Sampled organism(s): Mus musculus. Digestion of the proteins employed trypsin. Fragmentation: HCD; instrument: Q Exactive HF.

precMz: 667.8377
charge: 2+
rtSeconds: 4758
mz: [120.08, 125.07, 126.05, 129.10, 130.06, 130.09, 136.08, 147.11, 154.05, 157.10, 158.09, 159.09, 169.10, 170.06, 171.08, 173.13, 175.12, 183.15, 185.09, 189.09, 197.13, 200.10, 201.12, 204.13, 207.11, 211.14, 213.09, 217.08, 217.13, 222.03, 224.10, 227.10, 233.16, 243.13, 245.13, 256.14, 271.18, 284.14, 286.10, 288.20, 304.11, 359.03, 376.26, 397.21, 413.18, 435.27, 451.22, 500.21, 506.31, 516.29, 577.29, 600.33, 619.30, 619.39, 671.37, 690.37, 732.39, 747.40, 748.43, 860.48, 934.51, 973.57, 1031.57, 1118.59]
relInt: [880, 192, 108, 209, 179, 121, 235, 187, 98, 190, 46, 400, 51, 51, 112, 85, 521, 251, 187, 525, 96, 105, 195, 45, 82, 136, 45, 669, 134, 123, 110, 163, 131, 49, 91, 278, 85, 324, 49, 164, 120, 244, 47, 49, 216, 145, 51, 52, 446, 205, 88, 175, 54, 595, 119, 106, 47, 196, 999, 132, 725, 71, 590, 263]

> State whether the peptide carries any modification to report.
None.

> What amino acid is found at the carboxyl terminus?
Residue: arginine (R).

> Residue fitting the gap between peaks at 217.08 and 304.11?
The interval measures 87.03 and matches serine (S), residue mass 87.03.

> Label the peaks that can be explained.
y1 +R at 175.12, y2 +I at 288.20, y3 +F at 435.27, y4 +A at 506.31, y5 +I at 619.39, y6 +E at 748.43, y7 +W at 934.51, y8 +P at 1031.57, y8^2 at 516.29, y9 +S at 1118.59, b2 +SE at 217.08, b3 +S at 304.11, y1-NH3 at 158.09, y2-NH3 at 271.18, b3-H2O at 286.10, a2 at 189.09, internal SP-CO at 157.10, internal SP at 185.09, internal EI at 243.13, internal PW-CO at 256.14, internal PW at 284.14, internal PWE at 413.18, internal ESPW at 500.21, imm. F at 120.08, imm. W at 159.09

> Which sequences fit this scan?
SESPWEIAFIR (confidence 99%)

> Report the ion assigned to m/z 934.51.
For m/z 934.51, the assignment is y7: the last 7 residues (WEIAFIR), charge 1+.